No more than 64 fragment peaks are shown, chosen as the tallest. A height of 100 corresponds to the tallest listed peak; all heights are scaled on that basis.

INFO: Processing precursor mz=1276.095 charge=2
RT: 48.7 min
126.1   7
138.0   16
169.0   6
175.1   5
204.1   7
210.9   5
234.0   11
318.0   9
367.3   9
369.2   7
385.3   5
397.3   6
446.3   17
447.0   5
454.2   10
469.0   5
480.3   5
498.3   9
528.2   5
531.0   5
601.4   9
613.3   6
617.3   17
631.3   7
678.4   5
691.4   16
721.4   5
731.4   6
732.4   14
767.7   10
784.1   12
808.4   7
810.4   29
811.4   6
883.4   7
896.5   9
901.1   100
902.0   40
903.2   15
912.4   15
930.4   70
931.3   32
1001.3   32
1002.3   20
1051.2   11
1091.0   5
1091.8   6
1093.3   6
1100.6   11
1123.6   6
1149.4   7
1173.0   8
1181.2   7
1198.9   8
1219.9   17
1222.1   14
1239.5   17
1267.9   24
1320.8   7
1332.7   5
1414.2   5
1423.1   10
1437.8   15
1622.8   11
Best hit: IPSVTSGTTSSSNTMVAPTDGNPDSK
Chance of being right: 99%
PTMs: none; Chemical formula: C103H171N29O44S; Calculated mass: 2550.1755 Da; Explained intensity: 32%; Bonds covered: 12 of 25; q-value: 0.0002; From protein: FRY like transcription coactivator (Fryl, F8VQ05); Location: 1474-1499; Species: Mus musculus; Order not shown by the fragments: I1-V4, S6-S11, S12-N13, P18-T19, G21-N22, P23-D24, S25-K26
Fragment assignments:
y2+	234.0
a4+	369.2
b4+	397.3
y4+	446.3
b5-H2O+	480.3
b5+	498.3
y6+	617.3
y7+	732.4
y15++	767.7
y9-H2O+	912.4
y9+	930.4
y10+	1001.3
y10+ 13C	1002.3
y11+	1100.6
y25++ or b13+	1219.9
b14+	1320.8
y13+	1332.7

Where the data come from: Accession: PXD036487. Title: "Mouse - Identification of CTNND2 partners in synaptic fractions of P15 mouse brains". Species of origin: Mus musculus. The sample: strain: Swiss; material: brain synaptic membrane fraction; time: postnatal day 15. Digestion was done with trypsin. Fragment spectra were generated by HCD and measured on Orbitrap Fusion. The fragment scans are low resolution (about ±0.5 m/z).